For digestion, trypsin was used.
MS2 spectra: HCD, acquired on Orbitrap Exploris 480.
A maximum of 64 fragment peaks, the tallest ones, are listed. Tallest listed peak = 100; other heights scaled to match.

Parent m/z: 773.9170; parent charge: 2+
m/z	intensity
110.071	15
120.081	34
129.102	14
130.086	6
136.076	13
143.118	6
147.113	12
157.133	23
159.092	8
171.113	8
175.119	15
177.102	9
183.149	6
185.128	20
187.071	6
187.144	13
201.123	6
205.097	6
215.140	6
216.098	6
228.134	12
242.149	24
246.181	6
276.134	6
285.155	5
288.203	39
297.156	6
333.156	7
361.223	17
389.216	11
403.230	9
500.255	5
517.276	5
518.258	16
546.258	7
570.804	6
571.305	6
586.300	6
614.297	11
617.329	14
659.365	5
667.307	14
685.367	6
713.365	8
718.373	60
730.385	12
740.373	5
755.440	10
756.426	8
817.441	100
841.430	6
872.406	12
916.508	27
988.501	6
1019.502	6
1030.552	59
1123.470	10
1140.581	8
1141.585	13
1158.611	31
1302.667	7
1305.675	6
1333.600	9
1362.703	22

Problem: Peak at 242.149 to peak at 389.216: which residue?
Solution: The gap equals 147.067 and corresponds to phenylalanine (F), which has a residue mass of 147.068.

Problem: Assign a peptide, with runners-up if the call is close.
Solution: ALGFQNVVTVDDLR
Chance of being right: 99%

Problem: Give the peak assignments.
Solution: {"imm F": 120.081, "internal LG-CO": 143.118, "a(2)": 157.133, "internal LG": 171.113, "y(1)": 175.119, "internal GF-CO": 177.102, "b(2)": 185.128, "internal VT": 201.123, "internal GF": 205.097, "b(3)": 242.149, "internal FQ": 276.134, "y(2)": 288.203, "internal GFQ": 333.156, "a(4)": 361.223, "b(4)": 389.216, "y(3)": 403.230, "b(5)-NH3": 500.255, "b(5)": 517.276, "y(4)": 518.258, "y(10)-H2O^2": 570.804, "y(10)-H2O^2+i": 571.305, "b(6)-NH3": 614.297, "y(5)": 617.329, "b(7)-NH3": 713.365, "y(6)": 718.373, "b(7)": 730.385, "y(7)": 817.441, "y(8)": 916.508, "y(9)": 1030.552, "y(10)-NH3": 1141.585, "y(10)": 1158.611, "y(11)": 1305.675, "y(12)": 1362.703}

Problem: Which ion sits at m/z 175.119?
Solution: m/z 175.119 is due to y(1), that is, the last residue (R), charge 1+.

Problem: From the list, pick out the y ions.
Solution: y1, y2, y3, y4, y5, y6, y7, y8, y9, y10, y11 and y12.